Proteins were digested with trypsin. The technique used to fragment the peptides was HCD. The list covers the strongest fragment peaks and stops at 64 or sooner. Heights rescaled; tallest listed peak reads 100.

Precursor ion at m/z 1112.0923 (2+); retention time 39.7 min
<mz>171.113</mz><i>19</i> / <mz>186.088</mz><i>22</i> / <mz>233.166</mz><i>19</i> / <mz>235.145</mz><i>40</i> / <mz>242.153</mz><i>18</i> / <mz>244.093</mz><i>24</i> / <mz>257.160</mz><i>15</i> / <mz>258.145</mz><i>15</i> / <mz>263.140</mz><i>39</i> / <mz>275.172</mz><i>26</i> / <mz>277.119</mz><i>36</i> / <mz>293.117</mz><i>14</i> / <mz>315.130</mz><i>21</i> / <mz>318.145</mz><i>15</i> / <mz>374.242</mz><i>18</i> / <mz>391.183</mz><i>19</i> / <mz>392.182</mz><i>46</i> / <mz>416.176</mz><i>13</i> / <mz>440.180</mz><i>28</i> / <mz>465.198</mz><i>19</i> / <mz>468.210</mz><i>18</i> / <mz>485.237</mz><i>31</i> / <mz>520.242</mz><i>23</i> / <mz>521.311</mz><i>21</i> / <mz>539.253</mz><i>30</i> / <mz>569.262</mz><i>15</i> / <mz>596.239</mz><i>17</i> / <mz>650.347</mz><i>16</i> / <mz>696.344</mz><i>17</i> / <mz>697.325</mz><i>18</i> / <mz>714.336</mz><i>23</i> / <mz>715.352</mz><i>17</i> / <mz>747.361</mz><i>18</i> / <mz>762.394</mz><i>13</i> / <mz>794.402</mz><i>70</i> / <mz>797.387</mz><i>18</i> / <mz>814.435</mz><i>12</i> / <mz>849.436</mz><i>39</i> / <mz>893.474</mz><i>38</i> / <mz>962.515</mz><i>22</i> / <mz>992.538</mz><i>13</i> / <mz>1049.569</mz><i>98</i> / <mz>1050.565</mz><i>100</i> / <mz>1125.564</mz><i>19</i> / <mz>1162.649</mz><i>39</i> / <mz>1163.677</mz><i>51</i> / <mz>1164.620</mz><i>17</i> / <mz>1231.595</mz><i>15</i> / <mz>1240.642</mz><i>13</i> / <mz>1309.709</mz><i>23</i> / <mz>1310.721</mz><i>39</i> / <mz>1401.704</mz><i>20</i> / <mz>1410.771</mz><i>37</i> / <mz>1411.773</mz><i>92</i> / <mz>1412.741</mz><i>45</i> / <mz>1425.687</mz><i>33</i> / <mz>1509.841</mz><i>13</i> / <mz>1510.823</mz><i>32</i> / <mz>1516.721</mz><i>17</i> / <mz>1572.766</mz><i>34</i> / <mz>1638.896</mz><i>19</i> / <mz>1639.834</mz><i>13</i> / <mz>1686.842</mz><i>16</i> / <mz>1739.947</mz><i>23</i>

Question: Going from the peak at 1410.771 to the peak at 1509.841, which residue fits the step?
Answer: Subtraction gives 99.070, which matches the residue mass of valine (V) (99.068).

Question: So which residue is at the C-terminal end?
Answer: It is lysine (K).

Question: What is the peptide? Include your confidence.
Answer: AVANETQVTFIGVVGSEFVQK
Est. probability: 99%

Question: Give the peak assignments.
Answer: 1050.565 y10 M+1, 1049.569 y10, 1411.773 b14-H2O, 794.402 y7, 1412.741 b14-NH3, 1162.649 y11, 893.474 y8, 1410.771 y13, 277.119 int EF, 485.237 b5, 275.172 y2, 244.093 int NE, 714.336 b7, 1309.709 y12, 186.088 int AN, 315.130 int ANE, 521.311 y4, 171.113 b2, 468.210 b5-NH3, 374.242 y3, 697.325 b7-NH3, 242.153 b3, 696.344 b7-H2O, 650.347 y5, 257.160 y2-H2O, 569.262 b6-NH3, 258.145 y2-NH3, 1509.841 y14, 416.176 int ANET, 992.538 y9
Probable second peptide in the scan: VYEFIFGENYISSGGLEATK [z=2] - 263.140 b2, 392.182 b3, 539.253 b4, 849.436 y9, 962.515 y10, 1425.687 y14, 1572.766 y15